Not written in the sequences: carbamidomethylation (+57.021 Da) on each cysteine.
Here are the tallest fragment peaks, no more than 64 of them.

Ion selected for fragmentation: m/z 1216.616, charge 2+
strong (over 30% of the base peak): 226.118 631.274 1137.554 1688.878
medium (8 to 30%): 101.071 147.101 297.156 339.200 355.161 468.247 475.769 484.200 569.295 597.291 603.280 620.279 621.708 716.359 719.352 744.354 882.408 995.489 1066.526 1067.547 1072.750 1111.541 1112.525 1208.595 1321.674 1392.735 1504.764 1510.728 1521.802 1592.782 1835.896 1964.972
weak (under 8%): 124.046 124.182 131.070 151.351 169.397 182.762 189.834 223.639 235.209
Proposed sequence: IPQEEFPAQALAAAIYVECGVR (prob. 0.99)
Modified residues: only the fixed ones; Theoretical neutral mass: 2431.2206 Da; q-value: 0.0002; Neutral mass: 2431.217 Da; Order not shown by the fragments: I1-Q3, P7-Q9, E18-R22
Ion assignments:
101.071 Imm-Q
226.118 internal PQ
297.156 internal PAQ
339.200 b3
355.161 internal PQE
468.247 b4
484.200 internal PQEE
597.291 b5
620.279 y5
716.359 a6
719.352 y6
744.354 b6
882.408 y7
995.489 y8
1066.526 y9
1111.541 b10
1137.554 y10
1208.595 y11
1321.674 y12
1392.735 y13
1688.878 y16
1964.972 y18

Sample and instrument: The digest was prepared with trypsin. Peptides were fragmented with HCD and the spectra were recorded on Q Exactive HF.